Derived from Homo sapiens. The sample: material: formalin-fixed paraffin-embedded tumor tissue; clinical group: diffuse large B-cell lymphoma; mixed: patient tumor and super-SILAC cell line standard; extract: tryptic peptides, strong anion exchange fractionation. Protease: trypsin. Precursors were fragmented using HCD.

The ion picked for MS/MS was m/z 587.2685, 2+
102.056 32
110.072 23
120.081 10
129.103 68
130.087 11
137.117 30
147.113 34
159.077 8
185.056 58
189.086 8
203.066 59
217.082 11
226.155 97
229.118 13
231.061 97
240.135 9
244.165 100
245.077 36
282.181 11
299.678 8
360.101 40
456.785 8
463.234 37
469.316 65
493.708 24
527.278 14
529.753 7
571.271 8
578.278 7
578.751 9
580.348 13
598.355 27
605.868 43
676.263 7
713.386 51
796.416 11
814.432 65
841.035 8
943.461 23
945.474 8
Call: DDETDEPKPK
Certainty: confident
Also possible: none
Mods: none; Calculated mass: 1172.5197 Da; Precursor error: +2.3 ppm; Share of listed intensity explained: 76%; Cleavages seen: 8 of 9; Source protein: Cell division cycle and apoptosis regulator protein 1 (CCAR1, Q8IX12); Protein's organism: Homo sapiens; Residues whose order the peaks leave open: P7-K8
Annotated peaks:
147.113: y1
244.165: y2
469.316: y4
598.355: y5
299.678: y5²⁺
713.386: y6
814.432: y7
943.461: y8
529.753: y9²⁺
231.061: b2
360.101: b3
129.103: y1-H2O
130.087: y1-NH3
226.155: y2-H2O
580.348: y5-H2O
796.416: y7-H2O
463.234: y8-H2O²⁺
203.066: a2
578.751: precursor-NH3²⁺
189.086: int TD-CO
217.082: int TD
245.077: int DE
102.056: immonium E